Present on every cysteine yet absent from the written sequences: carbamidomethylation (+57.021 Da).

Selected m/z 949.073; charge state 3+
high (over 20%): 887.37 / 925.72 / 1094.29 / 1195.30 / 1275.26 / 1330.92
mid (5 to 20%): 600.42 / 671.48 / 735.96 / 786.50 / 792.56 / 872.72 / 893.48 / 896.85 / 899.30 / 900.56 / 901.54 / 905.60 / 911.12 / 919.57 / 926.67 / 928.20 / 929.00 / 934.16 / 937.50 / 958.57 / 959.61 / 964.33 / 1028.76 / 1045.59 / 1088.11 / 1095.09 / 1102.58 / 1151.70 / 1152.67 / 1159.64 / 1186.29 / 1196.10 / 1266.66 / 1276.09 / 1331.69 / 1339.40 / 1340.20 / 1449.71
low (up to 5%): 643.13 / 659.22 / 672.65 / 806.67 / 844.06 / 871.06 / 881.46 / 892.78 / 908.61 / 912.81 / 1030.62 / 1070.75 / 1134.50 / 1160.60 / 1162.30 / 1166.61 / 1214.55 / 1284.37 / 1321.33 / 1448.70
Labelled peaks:
m/z 600.42: y5
m/z 659.22: b6
m/z 671.48: y6
m/z 672.65: y6 isotope
m/z 786.50: y7
m/z 844.06: b14^2
m/z 872.72: b15^2
m/z 958.57: y9
m/z 959.61: y9 isotope
m/z 964.33: y18^2 or b18-H2O^2
m/z 1028.76: y19^2
m/z 1030.62: b19^2
m/z 1045.59: y10
m/z 1088.11: b20^2
m/z 1094.29: y20^2
m/z 1102.58: y11
m/z 1151.70: y21^2
m/z 1159.64: y12
m/z 1160.60: y12 isotope
m/z 1195.30: y22^2
m/z 1275.26: y23^2
m/z 1339.40: y24^2
m/z 1448.70: y14
Peptide call: APQCSDMEETLICEGGSGDDALNVVR + a sodium ion in place of a proton (+21.982 Da) (site open)
Assignment confidence: 0.90
Other possibilities: n/a
Protein's organism: Trypanosoma brucei
Neutral mass: 2844.197 Da

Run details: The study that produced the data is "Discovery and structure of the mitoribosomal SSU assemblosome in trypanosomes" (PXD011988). In terms of species, the sample is from Trypanosoma brucei brucei TREU927. Conditions of this sample: strain: TREU927; material: affinity-purified mitoribosomal small subunit assembly intermediate. The proteins were cleaved with trypsin. Acquisition instrument: LTQ Orbitrap Elite. The fragment scans are low resolution (about ±0.5 m/z).